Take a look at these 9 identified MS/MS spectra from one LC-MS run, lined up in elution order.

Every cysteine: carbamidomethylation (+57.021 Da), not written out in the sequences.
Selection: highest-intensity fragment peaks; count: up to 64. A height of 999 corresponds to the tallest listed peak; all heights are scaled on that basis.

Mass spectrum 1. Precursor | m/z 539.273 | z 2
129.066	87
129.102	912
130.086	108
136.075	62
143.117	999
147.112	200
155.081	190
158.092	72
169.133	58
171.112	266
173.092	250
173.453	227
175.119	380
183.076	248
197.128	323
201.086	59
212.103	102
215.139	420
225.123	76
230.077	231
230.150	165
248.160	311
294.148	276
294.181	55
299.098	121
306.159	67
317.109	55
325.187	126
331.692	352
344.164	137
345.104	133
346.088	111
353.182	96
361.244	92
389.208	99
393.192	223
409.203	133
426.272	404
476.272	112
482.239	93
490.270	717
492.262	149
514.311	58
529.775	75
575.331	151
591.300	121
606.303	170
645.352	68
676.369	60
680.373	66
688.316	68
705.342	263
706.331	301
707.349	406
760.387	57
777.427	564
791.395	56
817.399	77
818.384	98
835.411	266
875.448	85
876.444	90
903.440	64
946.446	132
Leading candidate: EIQTNVSMR (0.99)
Calculated mass: 1076.5284 Da | Intensity explained: 21% | Species: Fusobacterium nucleatum
Interpreted peaks:
158.092: y1-NH3+
175.119: y1+
215.139: a2+
225.123: b2-H2O+
306.159: y2+
353.182: b3-H2O+
393.192: y3+
409.203: y7-H2O++
492.262: y4+
606.303: y5+
707.349: y6+
817.399: y7-H2O+
818.384: y7-NH3+
835.411: y7+

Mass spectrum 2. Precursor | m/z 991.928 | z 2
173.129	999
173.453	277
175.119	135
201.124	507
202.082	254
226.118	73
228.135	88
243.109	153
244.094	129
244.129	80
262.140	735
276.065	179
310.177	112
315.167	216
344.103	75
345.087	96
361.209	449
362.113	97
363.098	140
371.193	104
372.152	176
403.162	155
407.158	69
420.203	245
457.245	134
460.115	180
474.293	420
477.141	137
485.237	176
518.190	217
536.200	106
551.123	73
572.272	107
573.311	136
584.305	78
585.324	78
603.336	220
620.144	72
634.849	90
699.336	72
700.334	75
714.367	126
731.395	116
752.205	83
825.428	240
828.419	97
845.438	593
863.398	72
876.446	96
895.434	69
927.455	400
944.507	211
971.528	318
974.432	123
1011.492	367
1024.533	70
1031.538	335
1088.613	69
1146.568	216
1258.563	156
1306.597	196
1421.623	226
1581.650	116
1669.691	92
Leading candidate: TVNSCDCDSVNQELVDK (0.99)
Calculated mass: 1981.8357 Da | Intensity explained: 62% | Species: Fusobacterium nucleatum
Interpreted peaks:
173.129: a2+
201.124: b2+
202.082: int(NS)
243.109: int(NQ)
244.129: y2-H2O+
262.140: y2+
276.065: int(CD)
315.167: b3+
344.103: int(NSC-H2O)
345.087: int(SCD-H2O)
361.209: y3+
362.113: int(NSC)
363.098: int(SCD)
371.193: int(QEL)
372.152: int(NQE)
474.293: y4+
477.141: int(NSCD)
485.237: int(NQEL)
551.123: int(CDCD)
585.324: y5-H2O+
603.336: y5+
714.367: y6-NH3+
731.395: y6+
828.419: y7-NH3+
845.438: y7+
944.507: y8+
1031.538: y9+
1146.568: y10+
1306.597: y11+
1421.623: y12+
1581.650: y13+

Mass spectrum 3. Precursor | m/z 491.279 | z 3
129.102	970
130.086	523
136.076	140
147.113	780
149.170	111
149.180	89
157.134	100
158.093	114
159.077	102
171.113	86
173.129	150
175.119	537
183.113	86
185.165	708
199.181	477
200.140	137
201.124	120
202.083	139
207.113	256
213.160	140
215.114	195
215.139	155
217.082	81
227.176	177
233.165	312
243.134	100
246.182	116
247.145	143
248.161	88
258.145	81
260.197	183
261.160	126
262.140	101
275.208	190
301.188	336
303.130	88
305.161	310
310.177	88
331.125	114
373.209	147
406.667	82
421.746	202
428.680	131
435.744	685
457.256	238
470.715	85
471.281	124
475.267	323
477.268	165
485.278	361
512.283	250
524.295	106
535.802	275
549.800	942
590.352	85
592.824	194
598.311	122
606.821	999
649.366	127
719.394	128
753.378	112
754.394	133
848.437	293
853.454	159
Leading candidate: RREVLSEVENLK (0.90)
Calculated mass: 1470.8154 Da | Intensity explained: 41% | Species: Fusobacterium nucleatum
Interpreted peaks:
129.102: y1-H2O+
130.086: y1-NH3+
147.113: y1+
260.197: y2+
435.744: b7++
457.256: y8-H2O++
485.278: b8++
524.295: b4-NH3+
549.800: b9++
598.311: b10-NH3++
606.821: b10++
649.366: y11-H2O++
853.454: b7-NH3+

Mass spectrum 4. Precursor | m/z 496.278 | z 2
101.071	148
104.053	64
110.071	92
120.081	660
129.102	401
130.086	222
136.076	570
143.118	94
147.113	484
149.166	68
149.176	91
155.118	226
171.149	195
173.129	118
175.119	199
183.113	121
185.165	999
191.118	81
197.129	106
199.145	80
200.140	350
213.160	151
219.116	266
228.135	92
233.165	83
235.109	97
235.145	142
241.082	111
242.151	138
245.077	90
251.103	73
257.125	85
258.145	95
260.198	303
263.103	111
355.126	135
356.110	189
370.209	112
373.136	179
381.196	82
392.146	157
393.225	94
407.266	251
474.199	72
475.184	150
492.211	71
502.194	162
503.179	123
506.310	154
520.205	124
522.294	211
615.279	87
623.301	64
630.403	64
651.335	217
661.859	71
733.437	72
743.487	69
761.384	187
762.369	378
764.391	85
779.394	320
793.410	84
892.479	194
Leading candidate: VLQEDFLK (0.99)
Calculated mass: 990.5386 Da | Intensity explained: 55% | Species: Fusobacterium nucleatum
Interpreted peaks:
101.071: immonium Q
120.081: immonium F
129.102: y1-H2O+
130.086: y1-NH3+
147.113: y1+
185.165: a2+
213.160: b2+
235.109: int(DF-CO)
242.151: int(LQ)
245.077: int(ED)
260.198: y2+
263.103: int(DF)
355.126: int(QED-H2O)
373.136: int(QED)
381.196: y6-H2O++
392.146: int(EDF)
407.266: y3+
520.205: int(QEDF)
522.294: y4+
651.335: y5+
761.384: y6-H2O+
762.369: y6-NH3+
779.394: y6+
892.479: y7+

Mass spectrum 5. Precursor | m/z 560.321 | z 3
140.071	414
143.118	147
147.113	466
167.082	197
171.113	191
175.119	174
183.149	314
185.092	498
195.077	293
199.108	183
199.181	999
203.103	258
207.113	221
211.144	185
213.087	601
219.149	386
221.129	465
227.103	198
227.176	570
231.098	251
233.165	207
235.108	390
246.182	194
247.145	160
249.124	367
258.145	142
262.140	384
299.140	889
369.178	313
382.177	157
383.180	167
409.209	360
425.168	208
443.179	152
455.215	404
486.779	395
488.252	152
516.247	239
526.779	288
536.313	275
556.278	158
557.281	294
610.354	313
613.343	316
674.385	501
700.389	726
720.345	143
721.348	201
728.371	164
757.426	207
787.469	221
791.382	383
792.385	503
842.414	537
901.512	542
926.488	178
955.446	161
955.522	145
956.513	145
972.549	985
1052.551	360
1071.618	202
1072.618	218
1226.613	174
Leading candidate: IILLSSPINDSTLHR (0.99)
Calculated mass: 1677.9414 Da | Intensity explained: 17% | Species: Fusobacterium nucleatum
Interpreted peaks:
175.119: y1+
199.181: a2+
227.176: b2+
526.779: y9++
613.343: y5+
728.371: y6+
842.414: y7+
1052.551: y9+
1226.613: y11+
Likely co-fragmented peptide: ETETFVANIIREEK/3 at m/z 560.29, with y1+ 147.113, b2+ 231.098, y5+ 674.385, y6+ 787.469, y7+ 901.512, y8+ 972.549, y9+ 1071.618

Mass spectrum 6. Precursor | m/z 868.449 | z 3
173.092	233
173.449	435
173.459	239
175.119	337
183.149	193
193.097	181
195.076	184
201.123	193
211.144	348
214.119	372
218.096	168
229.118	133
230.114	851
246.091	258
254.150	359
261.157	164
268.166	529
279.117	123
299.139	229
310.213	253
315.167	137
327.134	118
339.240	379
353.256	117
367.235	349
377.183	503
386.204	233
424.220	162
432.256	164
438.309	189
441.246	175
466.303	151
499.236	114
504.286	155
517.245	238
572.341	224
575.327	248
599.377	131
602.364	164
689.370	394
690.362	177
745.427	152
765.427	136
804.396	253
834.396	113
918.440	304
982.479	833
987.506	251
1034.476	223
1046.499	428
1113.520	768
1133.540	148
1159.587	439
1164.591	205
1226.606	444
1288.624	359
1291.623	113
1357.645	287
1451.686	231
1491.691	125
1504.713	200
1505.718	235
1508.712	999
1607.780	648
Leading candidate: ATVNMIGPLVVGYEIQNDNAGSGKR (0.99)
Calculated mass: 2602.3173 Da | Intensity explained: 43% | Species: Fusobacterium nucleatum
Interpreted peaks:
173.092: b2+
175.119: y1+
254.150: b3-H2O+
268.166: int(IGP)
310.213: int(PLV)
315.167: int(TVN)
367.235: int(GPLV)
386.204: b4+
466.303: int(PLVVG)
499.236: b5-H2O+
504.286: y5+
517.245: b5+
575.327: y6+
689.370: y7+
804.396: y8+
918.440: y9+
987.506: y19++
1046.499: y10+
1159.587: y11+
1288.624: y12+
1451.686: y13+
1491.691: y14-NH3+
1508.712: y14+
1607.780: y15+

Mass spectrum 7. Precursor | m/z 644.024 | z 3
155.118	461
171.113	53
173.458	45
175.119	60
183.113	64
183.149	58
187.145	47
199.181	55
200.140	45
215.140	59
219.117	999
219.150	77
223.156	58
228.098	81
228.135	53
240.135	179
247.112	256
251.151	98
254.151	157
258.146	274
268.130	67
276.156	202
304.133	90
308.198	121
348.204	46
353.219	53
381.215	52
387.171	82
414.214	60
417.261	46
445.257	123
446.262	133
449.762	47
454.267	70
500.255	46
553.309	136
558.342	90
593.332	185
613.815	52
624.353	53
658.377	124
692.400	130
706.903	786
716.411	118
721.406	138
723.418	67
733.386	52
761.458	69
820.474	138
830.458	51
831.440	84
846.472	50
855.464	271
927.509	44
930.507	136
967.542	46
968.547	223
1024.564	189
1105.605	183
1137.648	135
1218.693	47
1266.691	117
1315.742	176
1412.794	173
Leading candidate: M[Oxidation]VGTLPPIHLYVFGIEK (0.99)
Calculated mass: 1929.0434 Da | Intensity explained: 70% | Species: Fusobacterium nucleatum
Interpreted peaks:
171.113: int(GI)
183.113: b2-CH4SO+
187.145: int(TL-CO)
215.140: int(TL)
219.117: a2+
223.156: int(IH-CO)
240.135: b3-CH4SO+
247.112: b2+
251.151: int(IH)
258.146: y2-H2O+
276.156: y2+
304.133: b3+
308.198: int(LPP)
348.204: int(PIH)
387.171: b4-H2O+
414.214: int(HLY)
445.257: int(PPIH)
446.262: y4+
454.267: b5-CH4SO+
500.255: b5-H2O+
553.309: y9++
558.342: int(PPIHL)
593.332: y5+
624.353: int(PIHLY)
658.377: y11++
692.400: y6+
706.903: y12++
721.406: int(PPIHLY)
723.418: int(PIHLYV)
761.458: b8-CH4SO+
855.464: y7+
968.547: y8+
1105.605: y9+
1218.693: y10+
1315.742: y11+
1412.794: y12+

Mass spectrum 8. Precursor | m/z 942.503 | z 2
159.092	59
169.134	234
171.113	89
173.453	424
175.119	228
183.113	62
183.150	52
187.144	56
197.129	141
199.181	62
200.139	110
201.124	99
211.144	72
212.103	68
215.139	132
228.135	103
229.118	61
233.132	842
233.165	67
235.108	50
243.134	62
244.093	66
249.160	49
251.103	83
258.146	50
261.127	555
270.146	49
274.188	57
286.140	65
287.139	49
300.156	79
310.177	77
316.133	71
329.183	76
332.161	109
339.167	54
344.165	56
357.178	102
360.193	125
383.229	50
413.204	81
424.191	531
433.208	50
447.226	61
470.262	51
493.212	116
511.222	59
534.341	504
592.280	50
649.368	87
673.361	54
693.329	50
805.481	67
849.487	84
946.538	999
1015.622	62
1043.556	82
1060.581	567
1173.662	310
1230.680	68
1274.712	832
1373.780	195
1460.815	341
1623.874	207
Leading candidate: M[Oxidation]IYSVTLNPSIDFIVR (0.99)
Calculated mass: 1882.9863 Da | Intensity explained: 77% | Species: Fusobacterium nucleatum
Interpreted peaks:
175.119: y1+
183.113: int(VT-H2O)
187.144: int(TL-CO)
197.129: b2-CH4SO+
200.139: int(LN-CO)
201.124: int(VT)
212.103: int(NP)
215.139: int(TL)
228.135: int(LN)
229.118: int(ID)
233.132: a2+
251.103: int(YS)
261.127: b2+
274.188: y2+
329.183: int(TLN)
360.193: b3-CH4SO+
413.204: int(PSID)
424.191: b3+
447.226: b4-CH4SO+
493.212: b4-H2O+
511.222: b4+
534.341: y4+
592.280: b5-H2O+
649.368: y5+
673.361: int(PSIDFI)
693.329: b6-H2O+
849.487: y7+
946.538: y8+
1043.556: y9-NH3+
1060.581: y9+
1173.662: y10+
1274.712: y11+
1373.780: y12+
1460.815: y13+
1623.874: y14+

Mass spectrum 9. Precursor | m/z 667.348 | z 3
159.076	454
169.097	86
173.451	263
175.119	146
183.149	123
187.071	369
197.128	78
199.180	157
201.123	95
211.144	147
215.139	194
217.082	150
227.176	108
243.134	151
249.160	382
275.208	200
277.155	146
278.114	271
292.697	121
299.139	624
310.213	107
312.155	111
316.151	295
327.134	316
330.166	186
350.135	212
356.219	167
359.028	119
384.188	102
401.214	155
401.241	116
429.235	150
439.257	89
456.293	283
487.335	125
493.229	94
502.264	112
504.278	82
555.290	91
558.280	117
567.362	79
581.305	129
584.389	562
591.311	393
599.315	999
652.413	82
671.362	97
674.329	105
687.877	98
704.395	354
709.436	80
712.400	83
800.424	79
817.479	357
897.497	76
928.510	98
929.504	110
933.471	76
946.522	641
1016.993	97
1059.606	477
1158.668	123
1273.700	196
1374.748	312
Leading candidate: GEYYITDVIEILSNDKK (0.99)
Calculated mass: 1999.0150 Da | Intensity explained: 41% | Species: Fusobacterium nucleatum
Interpreted peaks:
159.076: a2+
187.071: b2+
275.208: y2+
312.155: int(ITD-H2O)
316.151: int(TDV)
330.166: int(ITD)
350.135: b3+
356.219: int(IEI)
429.235: int(ITDV)
493.229: int(YITD)
504.278: y4+
591.311: y5+
687.877: y12++
704.395: y6+
817.479: y7+
928.510: y8-H2O+
946.522: y8+
1059.606: y9+
1158.668: y10+
1273.700: y11+
1374.748: y12+

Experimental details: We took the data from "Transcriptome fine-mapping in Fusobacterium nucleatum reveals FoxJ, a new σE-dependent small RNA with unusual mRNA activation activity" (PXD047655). Taxonomy: Fusobacterium nucleatum subsp. nucleatum ATCC 23726. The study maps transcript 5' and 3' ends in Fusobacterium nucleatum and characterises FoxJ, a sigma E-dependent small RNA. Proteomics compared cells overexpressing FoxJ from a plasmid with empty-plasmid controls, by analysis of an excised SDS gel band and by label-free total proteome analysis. Conditions of this sample: strain: ATCC 23726; material: cells; genome: NZ_CP028109.1. Digestion enzyme: trypsin. Mass spectrometer Orbitrap Fusion, fragmentation HCD.